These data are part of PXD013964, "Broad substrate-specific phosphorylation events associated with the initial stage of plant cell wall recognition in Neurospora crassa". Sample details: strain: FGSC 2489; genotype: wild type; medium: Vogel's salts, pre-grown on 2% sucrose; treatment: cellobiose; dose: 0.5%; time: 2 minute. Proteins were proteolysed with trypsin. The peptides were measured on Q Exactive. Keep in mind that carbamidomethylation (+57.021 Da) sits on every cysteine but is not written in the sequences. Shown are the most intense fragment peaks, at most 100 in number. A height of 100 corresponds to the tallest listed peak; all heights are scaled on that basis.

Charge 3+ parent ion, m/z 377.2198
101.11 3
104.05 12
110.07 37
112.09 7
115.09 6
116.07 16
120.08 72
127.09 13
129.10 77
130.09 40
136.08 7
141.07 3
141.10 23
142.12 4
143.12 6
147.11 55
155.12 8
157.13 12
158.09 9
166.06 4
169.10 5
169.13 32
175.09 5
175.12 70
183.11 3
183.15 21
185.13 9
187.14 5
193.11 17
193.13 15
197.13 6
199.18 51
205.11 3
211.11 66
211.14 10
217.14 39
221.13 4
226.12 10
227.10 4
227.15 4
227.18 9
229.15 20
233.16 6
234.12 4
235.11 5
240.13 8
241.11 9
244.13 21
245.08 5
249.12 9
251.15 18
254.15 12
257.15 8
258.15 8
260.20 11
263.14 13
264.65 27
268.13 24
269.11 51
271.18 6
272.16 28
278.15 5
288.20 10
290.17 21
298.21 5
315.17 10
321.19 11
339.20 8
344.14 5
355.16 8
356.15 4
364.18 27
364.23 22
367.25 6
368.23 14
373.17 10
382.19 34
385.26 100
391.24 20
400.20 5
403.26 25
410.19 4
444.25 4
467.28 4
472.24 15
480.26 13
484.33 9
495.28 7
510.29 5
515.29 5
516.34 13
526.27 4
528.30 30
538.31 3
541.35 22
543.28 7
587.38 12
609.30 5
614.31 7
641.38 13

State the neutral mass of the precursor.
First m/z − 1.00728, then × 3: 1128.638 Da.

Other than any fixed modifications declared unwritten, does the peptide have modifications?
Yes. On the peptide: methylation on E9.

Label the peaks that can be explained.
129.10 [y1-H2O], 147.11 [y1], 130.09 [y1-NH3], 272.16 [y2-H2O], 403.26 [y3], 244.13 [b2], 290.17 [y2], 472.24 [b4], 641.38 [y6-NH3], 516.34 [y4], 587.38 [y5], 321.19 [y6-NH3++], 373.17 [b3], 226.12 [b2-H2O], 355.16 [b3-H2O], 543.28 [b5], 614.31 [b6], 444.25 [a4], 227.10 [b2-NH3], 356.15 [b3-NH3], 101.11 [a1]

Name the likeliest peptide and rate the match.
1) KDEVAALLE[+14.0157]K 0.90

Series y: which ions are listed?
y1, y2, y3, y4 and y5.

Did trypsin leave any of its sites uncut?
The number of missed sites is 1: after K1.

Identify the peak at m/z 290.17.
m/z 290.17 represents y2, namely the last 2 residues (EK), charge 1+.